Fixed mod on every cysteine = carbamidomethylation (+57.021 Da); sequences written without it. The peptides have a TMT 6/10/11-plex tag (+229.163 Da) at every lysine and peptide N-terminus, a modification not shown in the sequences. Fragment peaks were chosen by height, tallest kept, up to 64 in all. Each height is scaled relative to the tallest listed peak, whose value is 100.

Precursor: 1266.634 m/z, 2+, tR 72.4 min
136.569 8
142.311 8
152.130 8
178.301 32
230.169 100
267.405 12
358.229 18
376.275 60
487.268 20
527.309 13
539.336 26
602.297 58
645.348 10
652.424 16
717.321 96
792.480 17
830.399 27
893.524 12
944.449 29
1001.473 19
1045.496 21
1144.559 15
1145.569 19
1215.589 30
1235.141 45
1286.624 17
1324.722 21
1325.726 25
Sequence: GAEDDLNTVAAGTM[Oxidation]TGMLYK (prob. 55%); GAEDDLNTVAAGTMTGM[Oxidation]LYK (prob. 35%)
The fragments leave the site open.
Marked peaks for the first candidate:
- cleaved tag, 230.169
- b2, 358.229
- y1, 376.275
- b3, 487.268
- y2, 539.336
- b4, 602.297
- y3, 652.424
- b5, 717.321
- b6, 830.399
- b7, 944.449
- b8, 1045.496
- b9, 1144.559
- b9 isotope, 1145.569
- b10, 1215.589
- b11, 1286.624

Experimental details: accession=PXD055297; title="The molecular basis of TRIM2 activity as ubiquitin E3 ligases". Species listed for the study: Homo sapiens and Mus musculus. The sample: method: TMT isobaric labelling, high pH reversed-phase fractionation, nanoLC-MS/MS DDA; fraction: fraction 11. Enzyme used for proteolysis: trypsin. Precursors were fragmented using HCD.